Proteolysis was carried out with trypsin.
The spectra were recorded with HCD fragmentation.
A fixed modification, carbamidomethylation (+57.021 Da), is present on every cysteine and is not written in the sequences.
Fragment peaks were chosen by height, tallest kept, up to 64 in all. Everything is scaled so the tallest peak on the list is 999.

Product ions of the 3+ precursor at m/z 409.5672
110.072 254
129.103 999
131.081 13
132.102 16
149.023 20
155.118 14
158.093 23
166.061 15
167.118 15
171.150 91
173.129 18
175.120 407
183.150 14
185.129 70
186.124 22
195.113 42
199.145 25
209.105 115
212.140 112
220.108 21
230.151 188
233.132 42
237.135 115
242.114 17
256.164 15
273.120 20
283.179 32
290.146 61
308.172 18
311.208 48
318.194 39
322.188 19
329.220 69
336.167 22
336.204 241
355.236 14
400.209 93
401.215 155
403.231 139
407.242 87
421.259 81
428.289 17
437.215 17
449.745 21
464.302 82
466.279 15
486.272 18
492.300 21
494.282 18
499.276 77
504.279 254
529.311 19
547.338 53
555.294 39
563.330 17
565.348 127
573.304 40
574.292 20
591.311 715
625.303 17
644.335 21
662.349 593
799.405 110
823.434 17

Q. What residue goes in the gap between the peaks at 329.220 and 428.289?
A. A difference of 99.069 is observed; it matches valine (V), residue mass 99.068.

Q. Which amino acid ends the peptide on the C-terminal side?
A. The residue is arginine (R).

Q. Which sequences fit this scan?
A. TKVVHASTLDR, probability 99%

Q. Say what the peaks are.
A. 110.072 (H immonium); 158.093 (y1-NH3); 171.150 (internal VV-CO); 175.120 (y1); 199.145 (internal VV); 209.105 (internal HA); 212.140 (b2-H2O); 230.151 (b2); 237.135 (internal VH); 273.120 (y2-NH3); 283.179 (b5^2); 290.146 (y2); 308.172 (internal VHA); 311.208 (b3-H2O); 329.220 (b3); 336.204 (internal VVH); 400.209 (y7^2); 403.231 (y3); 407.242 (internal VVHA); 428.289 (b4); 449.745 (y8^2); 464.302 (internal KVVH); 486.272 (y4-H2O); 499.276 (y9^2); 504.279 (y4); 547.338 (b5-H2O); 565.348 (b5); 573.304 (y5-H2O); 591.311 (y5); 644.335 (y6-H2O); 662.349 (y6); 799.405 (y7)

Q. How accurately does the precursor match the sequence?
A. The deviation from the calculated m/z of 409.5666 is +1.5 ppm.

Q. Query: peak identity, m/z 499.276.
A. Ion: y9^2. m/z: 499.276. Corresponds to the last 9 residues (VVHASTLDR), charge 2+.

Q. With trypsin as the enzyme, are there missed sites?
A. The chain stayed uncut after K2, which makes 1.

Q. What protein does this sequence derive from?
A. Zinc finger CCHC domain-containing protein 14 (ZCCHC14, Q8WYQ9), residues 594 to 604.